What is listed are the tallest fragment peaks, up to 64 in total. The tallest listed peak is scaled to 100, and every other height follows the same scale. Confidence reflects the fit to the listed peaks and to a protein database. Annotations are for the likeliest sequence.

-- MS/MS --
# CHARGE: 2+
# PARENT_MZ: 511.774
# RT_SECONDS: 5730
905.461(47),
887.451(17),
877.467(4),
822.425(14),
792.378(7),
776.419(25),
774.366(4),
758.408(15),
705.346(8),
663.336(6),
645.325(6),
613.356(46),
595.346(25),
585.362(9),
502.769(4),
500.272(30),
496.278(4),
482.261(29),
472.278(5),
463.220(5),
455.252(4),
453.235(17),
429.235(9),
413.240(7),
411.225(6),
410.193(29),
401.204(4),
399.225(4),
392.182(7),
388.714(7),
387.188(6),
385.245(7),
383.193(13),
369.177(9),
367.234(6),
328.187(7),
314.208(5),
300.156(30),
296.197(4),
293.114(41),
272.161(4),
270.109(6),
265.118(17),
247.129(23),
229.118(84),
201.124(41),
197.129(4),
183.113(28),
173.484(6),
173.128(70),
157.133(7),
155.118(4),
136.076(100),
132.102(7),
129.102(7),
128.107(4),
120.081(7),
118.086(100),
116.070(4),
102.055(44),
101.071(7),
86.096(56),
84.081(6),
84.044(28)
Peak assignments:
mz,ion
118.09,y1
247.13,y2
410.19,y3
822.43,y7
201.12,b2
314.21,b3
429.24,b4
500.27,b5
613.36,b6
776.42,b7
905.46,b8
229.12,y2-H2O
392.18,y3-H2O
183.11,b2-H2O
296.20,b3-H2O
411.23,b4-H2O
482.26,b5-H2O
595.35,b6-H2O
758.41,b7-H2O
887.45,b8-H2O
173.13,a2
472.28,a5
585.36,a6
877.47,a8
502.77,parent-H2O++
265.12,int YE-CO
293.11,int YE
300.16,int LDA
328.19,int VLD
399.23,int VLDA
413.24,int LDAI
463.22,int DAIY
84.04,imm E-H2O
86.10,imm L/I
102.06,imm E
136.08,imm Y
Likeliest peptide: TVLDAIYEV - secure
PTMs: none; Molecular formula: C47H75N9O16; Theoretical neutral mass: 1021.5332 Da; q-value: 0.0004; Protein: Tigger transposable element-derived protein 2 (TIGD2, Q4W5G0); Position in protein: 361-369; Species: Homo sapiens; Neutral mass: 1021.533 Da; Order taken from the database: T1-V2

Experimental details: The sample derives from Homo sapiens. Experimental condition: run type: fraction series; strain: SK-N-MC expressing HLA-A*02:01; material: cells; health: Ewing sarcoma; treatment: interferon gamma; dose: 100 IU/mL; time: 24 h; extract: HLA class I peptides (bb7.2 immunoprecipitation); fraction: 7. Digestion: none; peptides measured without protease treatment. Instrument used: Orbitrap Fusion. Fragmentation used: HCD.